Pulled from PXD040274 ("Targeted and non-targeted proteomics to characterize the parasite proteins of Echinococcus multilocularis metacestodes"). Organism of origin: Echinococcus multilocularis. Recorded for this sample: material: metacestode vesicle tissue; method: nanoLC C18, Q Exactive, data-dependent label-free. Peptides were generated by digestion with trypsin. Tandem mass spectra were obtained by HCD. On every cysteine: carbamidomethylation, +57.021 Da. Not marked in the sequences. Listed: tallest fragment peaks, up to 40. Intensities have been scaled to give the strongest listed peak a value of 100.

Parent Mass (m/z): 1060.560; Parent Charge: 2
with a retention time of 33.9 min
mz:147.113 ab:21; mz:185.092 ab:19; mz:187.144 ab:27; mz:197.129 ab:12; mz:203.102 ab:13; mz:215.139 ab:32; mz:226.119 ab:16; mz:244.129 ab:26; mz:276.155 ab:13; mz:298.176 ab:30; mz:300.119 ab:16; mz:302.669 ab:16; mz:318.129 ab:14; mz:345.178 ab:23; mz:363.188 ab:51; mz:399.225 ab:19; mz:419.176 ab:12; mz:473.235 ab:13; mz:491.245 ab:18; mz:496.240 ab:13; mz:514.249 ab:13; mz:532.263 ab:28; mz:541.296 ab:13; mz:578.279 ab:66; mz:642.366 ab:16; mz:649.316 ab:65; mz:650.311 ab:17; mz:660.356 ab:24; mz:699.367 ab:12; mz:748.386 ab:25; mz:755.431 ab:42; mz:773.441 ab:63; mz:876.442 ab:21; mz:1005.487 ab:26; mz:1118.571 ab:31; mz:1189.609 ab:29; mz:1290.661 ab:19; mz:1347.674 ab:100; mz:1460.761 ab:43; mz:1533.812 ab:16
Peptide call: ITTTDKLGTALEQVASQSEK
Estimated confidence: confident, 99%
Alternative assignments: none found
Chemical formula: C89H154N24O35
Calculated mass: 2119.1008 Da
Matched intensity: 89%
Cleavages seen: 16 of 19
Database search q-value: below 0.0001
Marked peaks:
mz:147.113 ab:21 = y1; mz:185.092 ab:19 = int TT-H2O; mz:187.144 ab:27 = a2; mz:197.129 ab:12 = b2-H2O; mz:203.102 ab:13 = int TT; mz:215.139 ab:32 = b2; mz:226.119 ab:16 = ?; mz:244.129 ab:26 = int DK; mz:276.155 ab:13 = y2; mz:298.176 ab:30 = b3-H2O; mz:300.119 ab:16 = int TTD-H2O; mz:302.669 ab:16 = ?; mz:318.129 ab:14 = int TTD; mz:345.178 ab:23 = y3-H2O; mz:363.188 ab:51 = y3; mz:399.225 ab:19 = b4-H2O; mz:419.176 ab:12 = int TTTD; mz:473.235 ab:13 = y4-H2O; mz:491.245 ab:18 = y4; mz:496.240 ab:13 = ?; mz:514.249 ab:13 = b5-H2O; mz:532.263 ab:28 = b5; mz:541.296 ab:13 = ?; mz:578.279 ab:66 = y5; mz:642.366 ab:16 = ?; mz:649.316 ab:65 = y6; mz:650.311 ab:17 = ?; mz:660.356 ab:24 = b6; mz:699.367 ab:12 = ?; mz:748.386 ab:25 = y7; mz:755.431 ab:42 = b7-H2O; mz:773.441 ab:63 = b7; mz:876.442 ab:21 = y8; mz:1005.487 ab:26 = y9; mz:1118.571 ab:31 = y10; mz:1189.609 ab:29 = y11; mz:1290.661 ab:19 = y12; mz:1347.674 ab:100 = y13; mz:1460.761 ab:43 = y14; mz:1533.812 ab:16 = ?